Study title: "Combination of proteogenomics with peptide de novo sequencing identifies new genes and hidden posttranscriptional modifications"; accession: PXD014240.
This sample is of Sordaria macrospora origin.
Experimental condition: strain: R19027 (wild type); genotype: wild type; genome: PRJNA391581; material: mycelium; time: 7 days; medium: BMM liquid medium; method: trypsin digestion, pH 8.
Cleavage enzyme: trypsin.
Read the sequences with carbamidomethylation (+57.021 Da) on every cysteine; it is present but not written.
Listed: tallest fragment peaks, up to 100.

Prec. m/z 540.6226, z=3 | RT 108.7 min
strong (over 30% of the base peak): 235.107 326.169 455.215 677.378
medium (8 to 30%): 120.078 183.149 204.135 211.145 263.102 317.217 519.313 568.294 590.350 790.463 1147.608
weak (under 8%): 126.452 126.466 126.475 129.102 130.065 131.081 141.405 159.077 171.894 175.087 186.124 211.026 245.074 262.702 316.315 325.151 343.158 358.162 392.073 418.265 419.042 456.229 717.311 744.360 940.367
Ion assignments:
m/z 120.078: Imm-F
m/z 129.102: y1-H2O
m/z 131.081: internal-SA-CO
m/z 159.077: internal-SA
m/z 183.149: internal-PL-CO
m/z 186.124: y2-H2O
m/z 204.135: y2
m/z 211.145: internal-PL
m/z 235.107: a2
m/z 245.074: internal-DE
m/z 263.102: b2
m/z 317.217: y3
m/z 326.169: internal-PLD
m/z 358.162: internal-LDE
m/z 418.265: y4
m/z 455.215: internal-PLDE
m/z 519.313: y5
m/z 568.294: internal-PLDEL
m/z 590.350: y6
m/z 677.378: y7
m/z 717.311: b6
m/z 790.463: y8
m/z 1147.608: y11
Putative IDs:
  DFPLDELLSATTLGK (99%)
Modifications: none; Elemental formula: C73H118N16O25; Theoretical neutral mass: 1618.8454 Da; Error: +0.3 ppm; Intensity explained: 88%; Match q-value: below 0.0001; Protein: Dynein heavy chain, cytoplasmic (SMACR_00761, A0A8S9A2I0); Residues: 370-384; Organism: Sordaria macrospora; Neutral mass: 1618.846 Da; Stretches of unproven order: D1-F2, P3-L4, D5-E6, G14-K15